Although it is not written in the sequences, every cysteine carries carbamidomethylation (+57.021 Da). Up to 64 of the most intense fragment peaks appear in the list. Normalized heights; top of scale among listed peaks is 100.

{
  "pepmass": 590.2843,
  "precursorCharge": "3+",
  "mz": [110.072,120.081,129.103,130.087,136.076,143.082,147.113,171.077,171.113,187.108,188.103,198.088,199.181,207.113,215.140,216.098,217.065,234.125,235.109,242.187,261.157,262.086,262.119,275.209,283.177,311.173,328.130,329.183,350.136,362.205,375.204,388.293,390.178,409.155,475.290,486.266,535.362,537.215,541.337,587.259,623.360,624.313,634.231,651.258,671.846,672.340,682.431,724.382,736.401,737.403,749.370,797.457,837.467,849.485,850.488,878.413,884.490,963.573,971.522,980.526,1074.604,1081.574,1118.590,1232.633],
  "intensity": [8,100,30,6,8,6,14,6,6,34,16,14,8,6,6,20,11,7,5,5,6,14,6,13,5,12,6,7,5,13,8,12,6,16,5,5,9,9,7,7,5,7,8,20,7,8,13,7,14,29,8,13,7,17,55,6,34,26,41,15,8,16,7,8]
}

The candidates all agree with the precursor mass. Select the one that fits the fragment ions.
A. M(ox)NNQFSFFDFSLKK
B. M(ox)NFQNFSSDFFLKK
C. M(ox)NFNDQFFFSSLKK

B

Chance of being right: 99%
Fragment matches: 120.081 F immonium; 129.103 y1-H2O; 130.087 y1-NH3; 147.113 y1; 198.088 b2-CH4SO; 207.113 FS-CO internal; 234.125 NF-CO internal; 235.109 FS internal; 242.187 LK internal; 261.157 FL internal; 262.086 b2; 262.119 NF internal; 275.209 y2; 350.136 SDF internal; 388.293 y3; 390.178 NFQ internal; 409.155 b3; 486.266 y8(2+); 535.362 y4; 537.215 b4; 587.259 b5-CH4SO; 634.231 b5-NH3; 651.258 b5; 671.846 y11-H2O(2+); 672.340 y11-NH3(2+); 682.431 y5; 797.457 y6; 884.490 y7; 971.522 y8; 1118.590 y9; 1232.633 y10